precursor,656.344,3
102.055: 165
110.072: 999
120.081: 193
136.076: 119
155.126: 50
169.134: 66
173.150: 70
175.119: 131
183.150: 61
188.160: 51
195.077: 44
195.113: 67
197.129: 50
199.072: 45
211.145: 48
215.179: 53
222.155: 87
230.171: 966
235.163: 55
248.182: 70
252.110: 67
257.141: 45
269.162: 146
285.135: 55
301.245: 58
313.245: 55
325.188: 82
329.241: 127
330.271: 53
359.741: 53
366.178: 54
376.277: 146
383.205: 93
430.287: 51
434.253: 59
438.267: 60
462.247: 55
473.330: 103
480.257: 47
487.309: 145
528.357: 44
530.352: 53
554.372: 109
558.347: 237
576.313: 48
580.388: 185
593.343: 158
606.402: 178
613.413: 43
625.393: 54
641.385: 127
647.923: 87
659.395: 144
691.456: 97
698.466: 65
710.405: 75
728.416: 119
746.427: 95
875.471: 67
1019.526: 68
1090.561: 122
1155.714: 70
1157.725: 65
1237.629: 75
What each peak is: H immonium (110.072), cleaved tag (230.171), b4 (558.347), F immonium (120.081), E immonium (102.055), y5 (593.343), y2 (269.162), b3 (487.309), b5 (659.395), b1 (329.241), b5-H2O (641.385), b10 (1090.561), b6-H2O (728.416), b6 (746.427), y3 (383.205), int. PIN (325.188), b11 (1237.629), b9 (1019.526), b7 (875.471), int. NH (252.110), int. PI-CO (183.150), a1 (301.245), int. FH (285.135), int. HPIN (462.247), y3-NH3 (366.178), a4 (530.352), b2 (430.287), y5-NH3 (576.313), int. PI (211.145), int. FH-CO (257.141)
Putative IDs:
1) [TMT6plex]-VTGATSESGAFHPINHL (confidence 99%)
Mods: a TMT 6/10/11-plex tag on the N-terminus; Molecular formula: C84[13C]4H136N23[15N]O27; Calculated monoisotopic mass: 1966.0111 Da; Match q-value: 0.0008; Source protein: Histone-lysine N-methyltransferase PRDM16 (PRDM16, Q9HAZ2); Residues: 1260-1276; Organism: Homo sapiens

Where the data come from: Taxon: Homo sapiens. Experimental condition: strain: iPSC line with NKX2-1 GFP and SFTPC tdTomato reporters; material: iPSC-derived alveolar epithelial type 2 cells; genotype: doxycycline-inducible KRAS G12D in AAVS1; extract: whole proteome; tmt mix: doxycycline vs vehicle. Protein cleavage by trypsin. The mass spectrometer was Q Exactive HF-X. Fragment m/z values are singly charged equivalents where a charge could be assigned, and as recorded otherwise.